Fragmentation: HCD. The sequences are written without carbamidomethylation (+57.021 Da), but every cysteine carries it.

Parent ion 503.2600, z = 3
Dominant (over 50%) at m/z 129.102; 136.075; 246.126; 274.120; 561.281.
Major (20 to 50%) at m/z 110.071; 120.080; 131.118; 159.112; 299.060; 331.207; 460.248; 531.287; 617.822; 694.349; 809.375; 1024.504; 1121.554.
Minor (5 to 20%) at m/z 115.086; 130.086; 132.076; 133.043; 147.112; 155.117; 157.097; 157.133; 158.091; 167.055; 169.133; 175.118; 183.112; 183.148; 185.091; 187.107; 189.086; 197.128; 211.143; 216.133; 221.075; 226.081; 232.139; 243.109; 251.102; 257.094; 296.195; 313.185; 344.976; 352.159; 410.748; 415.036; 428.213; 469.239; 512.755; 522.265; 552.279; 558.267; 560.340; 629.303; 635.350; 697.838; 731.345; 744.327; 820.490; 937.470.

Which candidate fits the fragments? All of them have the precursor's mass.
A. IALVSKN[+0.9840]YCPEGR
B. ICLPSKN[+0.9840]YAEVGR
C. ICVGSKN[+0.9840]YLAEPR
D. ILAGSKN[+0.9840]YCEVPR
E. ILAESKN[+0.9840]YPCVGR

Option: B; peptide: ICLPSKN[+0.9840]YAEVGR. Matched b and y fragment ions: 3 for A, 16 for B, 4 for C, 2 for D and 5 for E.

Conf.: 0.99
Ions assigned:
129.102: VG-CO internal
133.043: immonium C(cam)
136.075: immonium Y
157.097: VG internal
158.091: y1-NH3
175.118: y1
183.148: LP-CO internal
185.091: PS internal
211.143: LP internal
216.133: SK internal
232.139: y2
246.126: a2
274.120: b2
313.185: PSK internal
331.207: y3
428.213: PSKN[+0.9840] internal
460.248: y4
469.239: y8²⁺
512.755: y9²⁺
531.287: y5
552.279: y10-H2O²⁺
561.281: y10²⁺
617.822: y11²⁺
694.349: y6
697.838: y12²⁺
809.375: y7
937.470: y8
1024.504: y9
1121.554: y10